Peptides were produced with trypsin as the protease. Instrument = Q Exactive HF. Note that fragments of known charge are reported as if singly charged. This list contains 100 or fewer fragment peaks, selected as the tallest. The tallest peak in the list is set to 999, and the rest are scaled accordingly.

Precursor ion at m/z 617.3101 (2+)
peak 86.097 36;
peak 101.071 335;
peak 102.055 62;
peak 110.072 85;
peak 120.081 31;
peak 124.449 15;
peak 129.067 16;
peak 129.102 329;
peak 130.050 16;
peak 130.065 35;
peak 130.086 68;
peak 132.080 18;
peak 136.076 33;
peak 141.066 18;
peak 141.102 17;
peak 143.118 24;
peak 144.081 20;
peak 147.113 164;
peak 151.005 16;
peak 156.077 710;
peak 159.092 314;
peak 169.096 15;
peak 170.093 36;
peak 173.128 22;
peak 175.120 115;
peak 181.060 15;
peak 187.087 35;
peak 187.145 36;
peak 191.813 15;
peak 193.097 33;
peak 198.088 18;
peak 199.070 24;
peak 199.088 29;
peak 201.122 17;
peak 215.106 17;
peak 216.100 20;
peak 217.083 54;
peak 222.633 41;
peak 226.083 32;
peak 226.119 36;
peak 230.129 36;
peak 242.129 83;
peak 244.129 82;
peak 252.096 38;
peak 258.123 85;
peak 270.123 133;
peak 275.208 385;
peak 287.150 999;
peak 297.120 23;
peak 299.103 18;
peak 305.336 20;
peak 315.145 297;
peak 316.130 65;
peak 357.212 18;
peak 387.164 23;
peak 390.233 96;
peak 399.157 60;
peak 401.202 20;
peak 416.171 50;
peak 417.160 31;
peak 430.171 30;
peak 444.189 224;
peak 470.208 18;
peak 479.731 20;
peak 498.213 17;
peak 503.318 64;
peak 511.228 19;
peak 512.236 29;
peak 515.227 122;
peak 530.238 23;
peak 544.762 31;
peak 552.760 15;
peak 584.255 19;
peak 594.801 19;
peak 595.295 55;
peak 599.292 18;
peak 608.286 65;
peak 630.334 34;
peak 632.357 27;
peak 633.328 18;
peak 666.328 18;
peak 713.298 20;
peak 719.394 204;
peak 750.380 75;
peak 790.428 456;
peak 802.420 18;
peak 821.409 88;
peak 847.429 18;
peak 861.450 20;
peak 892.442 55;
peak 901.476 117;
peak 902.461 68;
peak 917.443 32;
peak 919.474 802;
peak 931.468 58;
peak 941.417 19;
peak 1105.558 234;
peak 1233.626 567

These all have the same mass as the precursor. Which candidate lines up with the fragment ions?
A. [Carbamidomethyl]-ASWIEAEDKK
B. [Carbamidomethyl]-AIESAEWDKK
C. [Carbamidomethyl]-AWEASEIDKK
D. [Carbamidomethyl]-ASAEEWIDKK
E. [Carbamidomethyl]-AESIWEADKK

C

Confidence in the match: very likely
Identified fragments: 147.113 is y1+ +K; 275.208 is y2+ +K; 390.233 is y3+ +D; 503.318 is y4+ +I; 632.357 is y5+ +E; 719.394 is y6+ +S; 790.428 is y7+ +A; 919.474 is y8+ +E; 1105.558 is y9+ +W; 129.067 is b1+ +[Carbamidomethyl]-A; 315.145 is b2+ +W; 444.189 is b3+ +E; 515.227 is b4+ +A; 129.102 is y1-H2O+; 130.086 is y1-NH3+; 901.476 is y8-H2O+; 902.461 is y8-NH3+; 544.762 is y9-NH3++; 584.255 is b5-H2O+; 713.298 is b6-H2O+; 101.071 is a1+; 287.150 is a2+; 199.070 is internal SE-H2O; 217.083 is internal SE; 244.129 is internal DK; 316.130 is internal WE; 357.212 is internal IDK; 387.164 is internal WEA; 401.202 is internal ASEI; 417.160 is internal EASE; 86.097 is L/I immonium; 102.055 is E immonium; 159.092 is W immonium